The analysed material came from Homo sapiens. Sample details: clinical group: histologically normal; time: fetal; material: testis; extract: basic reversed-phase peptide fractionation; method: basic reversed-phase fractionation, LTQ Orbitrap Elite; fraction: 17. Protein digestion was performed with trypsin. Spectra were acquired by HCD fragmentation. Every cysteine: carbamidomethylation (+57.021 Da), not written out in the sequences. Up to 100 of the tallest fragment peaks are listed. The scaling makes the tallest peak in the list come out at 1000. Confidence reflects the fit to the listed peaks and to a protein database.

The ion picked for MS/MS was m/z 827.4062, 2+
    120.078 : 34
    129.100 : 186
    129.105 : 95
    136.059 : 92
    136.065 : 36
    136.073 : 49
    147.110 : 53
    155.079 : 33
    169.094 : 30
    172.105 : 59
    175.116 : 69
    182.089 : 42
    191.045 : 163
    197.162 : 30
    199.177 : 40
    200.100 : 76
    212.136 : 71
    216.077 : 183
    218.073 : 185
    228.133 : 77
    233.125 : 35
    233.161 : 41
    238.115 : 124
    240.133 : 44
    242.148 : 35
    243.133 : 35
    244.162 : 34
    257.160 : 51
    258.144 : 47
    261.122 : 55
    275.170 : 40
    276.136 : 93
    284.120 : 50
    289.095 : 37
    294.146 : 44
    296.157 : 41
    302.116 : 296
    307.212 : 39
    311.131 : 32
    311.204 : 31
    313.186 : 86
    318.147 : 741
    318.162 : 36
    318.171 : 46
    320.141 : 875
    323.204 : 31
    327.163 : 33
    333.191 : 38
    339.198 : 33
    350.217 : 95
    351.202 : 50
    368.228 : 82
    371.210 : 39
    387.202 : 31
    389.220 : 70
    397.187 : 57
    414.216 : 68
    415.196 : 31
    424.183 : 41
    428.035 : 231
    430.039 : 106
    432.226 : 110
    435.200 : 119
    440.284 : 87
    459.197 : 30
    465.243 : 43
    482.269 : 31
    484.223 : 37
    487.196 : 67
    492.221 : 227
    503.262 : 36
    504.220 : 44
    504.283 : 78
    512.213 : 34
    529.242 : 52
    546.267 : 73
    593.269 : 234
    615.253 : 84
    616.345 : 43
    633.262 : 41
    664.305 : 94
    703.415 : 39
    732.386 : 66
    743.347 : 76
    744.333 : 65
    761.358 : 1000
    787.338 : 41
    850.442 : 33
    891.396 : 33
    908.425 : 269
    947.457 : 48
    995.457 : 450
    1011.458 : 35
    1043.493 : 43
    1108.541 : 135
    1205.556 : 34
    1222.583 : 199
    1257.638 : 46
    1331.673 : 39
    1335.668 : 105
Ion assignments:
* 147.110 = y1
* 275.170 = y2
* 435.200 = y3
* 492.221 = y4
* 593.269 = y5
* 664.305 = y6
* 761.358 = y7
* 908.425 = y8
* 995.457 = y9
* 1108.541 = y10
* 1222.583 = y11
* 1335.668 = y12
* 732.386 = y13^2
* 191.045 = b1
* 432.226 = b3
* 546.267 = b4
* 257.160 = y2-H2O
* 258.144 = y2-NH3
* 743.347 = y7-H2O
* 744.333 = y7-NH3
* 891.396 = y8-NH3
* 1205.556 = y11-NH3
* 302.116 = b2-NH3
* 368.228 = b3-CH4SO
* 414.216 = b3-H2O
* 415.196 = b3-NH3
* 482.269 = b4-CH4SO
* 529.242 = b4-NH3
* 169.094 = PA internal
* 228.133 = LN internal
* 289.095 = CQ internal
* 327.163 = PATG internal
* 487.196 = PATGC internal
* 615.253 = PATGCQ internal
* 120.078 = immonium F
Suggested sequence: [Carbamyl]-M[Oxidation]KLNISFPATGCQK
Confidence: 0.99
Modified residues: carbamylation on the N-terminus and oxidation on M1
Formula: C70H116N20O22S2
Monoisotopic mass: 1652.8014 Da
Precursor error: -2.2 ppm
Precursor neutral mass: 1652.798 Da